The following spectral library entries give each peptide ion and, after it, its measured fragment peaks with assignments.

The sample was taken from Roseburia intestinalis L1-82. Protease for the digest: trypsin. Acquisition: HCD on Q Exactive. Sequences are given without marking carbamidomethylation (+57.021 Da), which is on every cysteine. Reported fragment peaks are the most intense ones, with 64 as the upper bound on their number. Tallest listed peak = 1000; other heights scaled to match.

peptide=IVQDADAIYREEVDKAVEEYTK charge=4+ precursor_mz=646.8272
<peaks>
1405.633;34
1388.596;70
1218.610;75
1174.500;36
1122.537;137 = y19^2
1119.541;35
1091.499;70
1082.532;65 = y9
1066.027;78
1064.610;36
1029.507;83 = y17^2
971.993;87 = y16^2
967.507;73 = y8
956.482;39
948.442;40
936.975;85
936.477;35 = y15^2
879.930;96 = y14^2
839.415;193 = y7
785.375;172
768.377;122 = y6
765.401;106
704.371;63
669.307;131 = y5
631.352;69
540.267;91 = y4
518.309;113
499.300;67
484.168;96
455.187;119
413.130;195
411.222;138 = y3
367.126;53
344.995;105
339.203;65
302.098;72 = DAD internal
298.102;38
290.186;36
254.150;59
249.160;84
248.160;115 = y2
244.129;60 = DK internal
244.093;128 = QD internal
240.134;81
235.119;111
235.108;35
229.118;146 = EV internal
228.134;141 = VQ internal
227.066;76
226.118;104
226.082;38
215.139;66
213.160;303 = b2
201.123;240 = EV-CO internal
199.144;99
199.108;68
198.087;38
197.128;93
187.144;62
187.071;76 = DA internal
185.165;1000 = a2
183.113;65
181.097;37
181.061;84
</peaks>
Assignment confidence: very high, 99%

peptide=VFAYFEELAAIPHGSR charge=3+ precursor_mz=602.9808
<peaks>
1179.612;95 = y11
1050.569;138 = y10
1021.518;56
992.624;167
921.526;184 = y9
879.540;182
808.506;98
808.441;380 = y8
793.407;50
756.426;39
737.404;307 = y7
718.373;49
695.419;172
666.367;182 = y6
647.336;55
617.325;43
596.351;87
553.284;1000 = y5
536.256;59 = y5-NH3
518.293;55
456.231;59 = y4
406.160;137 = FEE internal
399.260;66
382.176;86 = FAY internal
372.176;40 = EEL internal
369.225;154
352.198;45
328.223;99
319.170;75 = y3
318.181;211 = b3
311.138;71 = YF internal
283.144;132 = YF-CO internal
277.145;100 = y5^2
277.118;177 = FE internal
276.064;39
259.092;81 = EE internal
256.165;53 = LAA internal
249.123;100 = FE-CO internal
247.144;517 = b2
235.119;64 = PH internal
235.107;136 = AY internal
229.118;44
228.619;42 = y4^2
219.149;732 = a2
219.113;120 = FA internal
215.139;261
207.113;152 = AY-CO internal
201.123;88
199.180;63
191.118;146 = FA-CO internal
187.144;267
187.107;42
185.128;66 = LA internal
175.119;112 = y1
173.128;43
170.060;59
159.113;79
159.092;91
157.133;98 = LA-CO internal
147.113;53
147.044;73
136.076;448 = imm. Y
130.065;284
129.102;227
</peaks>
Assignment confidence: very high, 99%

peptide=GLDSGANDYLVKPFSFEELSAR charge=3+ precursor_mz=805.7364
<peaks>
1523.833;72
1409.745;199 = y12
1310.674;312 = y11
1182.579;1000 = y10
1177.592;63
1123.542;146 = y20^2+i
1123.039;67 = y20^2
1085.535;88 = y9
1066.029;132 = y19^2+i
1065.529;63 = y19^2
1022.512;61
971.499;55
958.477;146 = y16^2+i
957.982;90 = y16^2
938.456;139 = y8
843.948;54
824.429;63
704.357;87 = y6
661.365;155
655.839;140 = y11^2
575.314;54 = y5
506.226;66 = NDYL internal
446.273;87 = y4
445.277;56
393.141;176 = NDY internal
392.181;72 = DYL internal
344.995;71
343.161;53
333.188;60 = y3
322.187;150
312.154;62
301.114;63 = AND internal
286.140;194 = b3
279.097;64 = DY internal
277.155;161 = YL internal
271.140;164
260.087;59 = DSG internal
254.113;53
249.159;123 = YL-CO internal
245.128;82 = PF internal
243.134;61 = EL internal
242.076;132 = DSG-H2O internal
235.108;56 = FS internal
230.077;89 = ND internal
229.118;128 = LD internal
228.171;87 = VK internal
227.175;77
226.119;67
217.133;59 = PF-CO internal
214.119;130
213.159;55 = LV internal
207.113;58 = FS-CO internal
204.134;63
203.066;102 = DS internal
201.123;131 = LS internal
199.180;57
197.128;79
187.144;54
186.124;68
183.149;70
183.113;67 = LS-H2O internal
175.119;164 = y1
172.071;104
171.113;400 = b2
</peaks>
Assignment confidence: very high, 99%

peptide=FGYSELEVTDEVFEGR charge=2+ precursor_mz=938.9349
<peaks>
1509.706;291 = y13
1422.674;197 = y12
1404.659;41 = y12-H2O
1293.632;531 = y11
1180.548;788 = y10
1162.538;117 = y10-H2O
1051.505;685 = y9
952.436;827 = y8
851.388;223 = y7
736.361;375 = y6
718.351;49 = y6-H2O
697.318;39 = b6
679.306;46 = b6-H2O
669.323;40 = a6
652.296;39
607.320;185 = y5
584.234;65 = b5
566.225;81 = b5-H2O
556.240;50 = a5
539.212;44
508.251;231 = y4
491.225;39 = y4-NH3
459.207;52 = SELE internal
455.192;61 = b4
445.191;50 = EVTD internal
441.195;41
437.186;62 = b4-H2O
421.171;40
419.155;67
403.161;99
380.144;61 = YSE internal
368.160;129 = b3
362.134;71 = YSE-H2O internal
361.182;117 = y3
358.140;40
335.123;54
330.165;143 = SEL internal
323.138;50
312.155;75 = SEL-H2O internal
308.123;83 = GYS internal
290.113;80 = GYS-H2O internal
289.118;52
277.118;40 = FE internal
269.106;39
251.102;99 = YS internal
243.134;116 = EL internal
233.092;66 = YS-H2O internal
232.140;359 = y2
229.118;48 = EV internal
223.107;59 = YS-CO internal
221.092;63 = GY internal
217.082;210 = SE internal
215.139;66 = EL-CO internal
205.097;189 = b2
201.123;55 = VT internal
199.071;77 = SE-H2O internal
197.128;44
193.097;63 = GY-CO internal
189.087;39 = SE-CO internal
177.102;45 = a2
175.119;148 = y1
158.092;44 = y1-NH3
136.076;1000 = imm. Y
129.102;91
</peaks>
Assignment confidence: very high, 99%